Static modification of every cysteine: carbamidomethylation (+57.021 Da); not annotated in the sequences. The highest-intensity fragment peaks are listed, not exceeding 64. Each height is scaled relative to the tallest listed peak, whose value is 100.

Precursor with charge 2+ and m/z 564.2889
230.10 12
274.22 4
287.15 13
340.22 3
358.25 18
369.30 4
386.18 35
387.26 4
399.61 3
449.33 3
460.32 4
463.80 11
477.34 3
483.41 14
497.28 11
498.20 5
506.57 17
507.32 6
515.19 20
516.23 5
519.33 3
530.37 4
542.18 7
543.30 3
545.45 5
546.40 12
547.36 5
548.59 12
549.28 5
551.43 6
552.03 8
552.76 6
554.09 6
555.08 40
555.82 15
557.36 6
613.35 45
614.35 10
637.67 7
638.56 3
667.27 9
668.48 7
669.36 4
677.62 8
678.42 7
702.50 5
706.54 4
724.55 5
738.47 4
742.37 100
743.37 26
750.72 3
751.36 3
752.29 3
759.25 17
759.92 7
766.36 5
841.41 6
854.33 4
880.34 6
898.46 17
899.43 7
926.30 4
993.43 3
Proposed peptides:
#1 NDGVEPLEVR (confidence 99%)
Modified residues: none; Theoretical neutral mass: 1126.5619 Da; Error: +1.2 ppm; Intensity explained: 55%; Cleavages seen: 5 of 9; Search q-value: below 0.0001; Observed mass: 1126.563 Da
Peaks accounted for: 742.37 = y6, 613.35 = y5, 555.08 = parent-H2O^2+, 386.18 = b4, 743.37 = y6 M+1, 515.19 = b5, 358.25 = a4, 898.46 = y8, 287.15 = b3, 230.10 = b2, 497.28 = b5-H2O, 614.35 = y5 M+1, 899.43 = y8 M+1, 841.41 = y7, 854.33 = b8, 387.26 = b4 M+1, 274.22 = y2

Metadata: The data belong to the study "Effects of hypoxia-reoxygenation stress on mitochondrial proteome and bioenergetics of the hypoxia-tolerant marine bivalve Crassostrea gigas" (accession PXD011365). This one is from Magallana gigas. The sample: material: gill mitochondria; extract: phosphoprotein-enriched mitochondrial proteins. Enzyme: trypsin. Expect fragment mass errors of up to 0.5 m/z.